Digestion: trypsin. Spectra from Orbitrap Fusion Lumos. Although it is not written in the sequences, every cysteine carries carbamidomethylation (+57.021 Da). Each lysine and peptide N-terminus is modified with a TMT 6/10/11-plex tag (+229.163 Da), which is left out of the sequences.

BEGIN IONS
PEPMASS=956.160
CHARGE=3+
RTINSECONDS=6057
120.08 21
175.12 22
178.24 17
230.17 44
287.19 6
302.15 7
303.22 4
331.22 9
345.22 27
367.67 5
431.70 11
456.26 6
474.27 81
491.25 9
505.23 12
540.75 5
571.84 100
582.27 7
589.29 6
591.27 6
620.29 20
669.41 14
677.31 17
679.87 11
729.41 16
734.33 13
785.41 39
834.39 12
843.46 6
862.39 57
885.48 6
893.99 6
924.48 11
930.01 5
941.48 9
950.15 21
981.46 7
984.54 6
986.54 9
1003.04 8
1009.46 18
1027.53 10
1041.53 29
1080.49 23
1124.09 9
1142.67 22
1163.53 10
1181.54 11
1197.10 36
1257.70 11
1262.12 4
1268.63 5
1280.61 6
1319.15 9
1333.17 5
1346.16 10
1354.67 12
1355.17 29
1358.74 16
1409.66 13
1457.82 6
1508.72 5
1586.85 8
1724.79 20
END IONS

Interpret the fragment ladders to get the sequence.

Precursor record: m/z 956.160 | charge 3+ | neutral mass 2865.458 Da.

Here is the y series, read from the C-terminus and starting from water plus a proton (19.018):
y1 175.12: +156.10 = R
y3 345.22: +170.10 = a gap consistent with A + V, or G + L/I
y4 474.27: +129.05 = E
y5 589.29: +115.02 = D
y7 785.41: +196.12 = a gap consistent with P + V
y8 1142.67: +357.26 = K(+229.16)
y9 1257.70: +115.03 = D
y10 1358.74: +101.04 = T
y11 1457.82: +99.08 = V
y12 1586.85: +129.03 = E
Remaining mass between the last y ion and MH+: 1279.62 = an unresolved gap

We read the b series from the N-terminus, starting from a proton (1.007):
b1 331.22: +330.21 = T with the terminal +229.16
b2 491.25: +160.03 = C(+57.02)
b3 620.29: +129.04 = E
b4 677.31: +57.02 = G
b5 734.33: +57.02 = G
b6 862.39: +128.06 = Q
b7 1009.46: +147.07 = F
b8 1080.49: +71.03 = A
b9 1181.54: +101.05 = T
b10 1280.61: +99.07 = V
b11 1409.66: +129.05 = E
b12 1508.72: +99.06 = V
b14 1724.79: +216.07 = a gap consistent with D + T, or E + S

The steps fix TCEGGQFATVEVTDK<196.12>DE<170.10>R, where a mass stands for residues that they leave open.

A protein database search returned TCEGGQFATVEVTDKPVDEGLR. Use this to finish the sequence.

196.12 = PV (calculated 196.121)
170.10 = GL (calculated 170.106)
Peptide mass: 2865.458 Da (calculated).

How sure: firm
Ion assignments:
y8^2	571.84
y4	474.27
b6	862.39
cleaved tag	230.17
y7	785.41
b18^2	1197.10
b15^2	1041.53
y3	345.22
b8	1080.49
y8	1142.67
y1	175.12
precursor-18^3	950.15
Imm-F	120.08
b3	620.29
b14	1724.79
b7	1009.46
b4	677.31
y10	1358.74
y11^2	729.41
internal DKPV	669.41
b5	734.33
b11	1409.66
a6	834.39
y9	1257.70
y10^2	679.87
b9	1181.54
b9-18	1163.53
b2	491.25
y19^2	1124.09
b1	331.22
y16^2	1003.04
y12	1586.85
a7	981.46
y13^2	843.46
y14^2	893.99
y11	1457.82
y4-18	456.26
y5	589.29
y14-17^2	885.48
b10	1280.61
y21^2	1268.63
b12	1508.72
a1	303.22